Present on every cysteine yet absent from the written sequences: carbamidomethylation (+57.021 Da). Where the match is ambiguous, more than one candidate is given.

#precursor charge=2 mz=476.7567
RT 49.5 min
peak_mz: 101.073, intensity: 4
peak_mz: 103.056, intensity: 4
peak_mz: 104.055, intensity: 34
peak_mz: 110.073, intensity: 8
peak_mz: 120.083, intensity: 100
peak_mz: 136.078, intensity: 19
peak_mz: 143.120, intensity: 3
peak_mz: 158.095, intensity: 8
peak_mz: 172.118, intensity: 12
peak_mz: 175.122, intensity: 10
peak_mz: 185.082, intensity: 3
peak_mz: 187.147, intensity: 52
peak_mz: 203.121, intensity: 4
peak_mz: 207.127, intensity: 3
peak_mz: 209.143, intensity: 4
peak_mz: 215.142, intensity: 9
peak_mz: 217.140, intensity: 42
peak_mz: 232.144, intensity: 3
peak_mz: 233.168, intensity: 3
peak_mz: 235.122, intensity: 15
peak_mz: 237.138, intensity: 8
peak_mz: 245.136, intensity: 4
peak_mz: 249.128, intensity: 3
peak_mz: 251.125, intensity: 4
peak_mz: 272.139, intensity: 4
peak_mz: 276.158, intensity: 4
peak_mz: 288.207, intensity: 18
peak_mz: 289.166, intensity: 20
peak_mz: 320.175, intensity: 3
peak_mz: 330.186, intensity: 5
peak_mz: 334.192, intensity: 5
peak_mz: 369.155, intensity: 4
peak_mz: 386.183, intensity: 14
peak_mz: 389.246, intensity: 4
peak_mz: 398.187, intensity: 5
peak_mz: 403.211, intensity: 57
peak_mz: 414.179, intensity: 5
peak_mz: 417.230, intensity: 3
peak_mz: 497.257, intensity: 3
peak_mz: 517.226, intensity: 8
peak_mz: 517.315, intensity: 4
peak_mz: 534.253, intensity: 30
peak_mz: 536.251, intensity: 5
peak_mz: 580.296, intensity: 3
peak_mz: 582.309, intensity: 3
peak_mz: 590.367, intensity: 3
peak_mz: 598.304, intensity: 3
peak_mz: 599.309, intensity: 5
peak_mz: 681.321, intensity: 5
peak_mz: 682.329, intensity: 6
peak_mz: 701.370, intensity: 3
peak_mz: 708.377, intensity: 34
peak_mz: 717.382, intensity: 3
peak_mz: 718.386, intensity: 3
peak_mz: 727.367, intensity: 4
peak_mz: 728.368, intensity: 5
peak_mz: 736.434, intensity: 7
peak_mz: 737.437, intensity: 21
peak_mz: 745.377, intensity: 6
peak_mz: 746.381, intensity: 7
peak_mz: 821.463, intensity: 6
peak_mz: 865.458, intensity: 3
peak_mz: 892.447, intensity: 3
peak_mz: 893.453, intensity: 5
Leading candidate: MIGTFDLR
Conf.: strong, 90%
PTMs: none
Chemical formula: C42H69N11O12S
Theoretical neutral mass: 951.4848 Da
Precursor error: +14.7 ppm
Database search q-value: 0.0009
Protein: N-acetyltransferase (ynaD, A0A1D2KWN8)
Location: 85-92
Species: Brochothrix thermosphacta
Order not shown by the fragments: G3-T4, F5-D6
Assigned peaks: 104.055: imm M; 120.083: imm F; 158.095: y1-NH3; 175.122: y1; 217.140: a2; 245.136: b2; 288.207: y2; 403.211: b4; 708.377: y6; 821.463: y7
Probable co-eluting peptide: YPHVTFFMNGGR (3+), giving 232.144: y2; 289.166: y3; 398.187: b3; 497.257: b4; 534.253: y5; 598.304: b5; 681.321: y6; 745.377: b6; 892.447: b7

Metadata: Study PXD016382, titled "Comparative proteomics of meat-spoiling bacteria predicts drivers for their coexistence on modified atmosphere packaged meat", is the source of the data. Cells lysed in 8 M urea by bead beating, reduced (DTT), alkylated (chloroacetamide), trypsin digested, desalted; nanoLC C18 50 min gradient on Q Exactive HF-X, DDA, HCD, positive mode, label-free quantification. The sample: material: bacterial cells; medium: meat simulation medium; time: exponential growth phase. Proteins were cut into peptides with trypsin. The peptide ions were fragmented by HCD; the mass spectrometer was Q Exactive HF-X.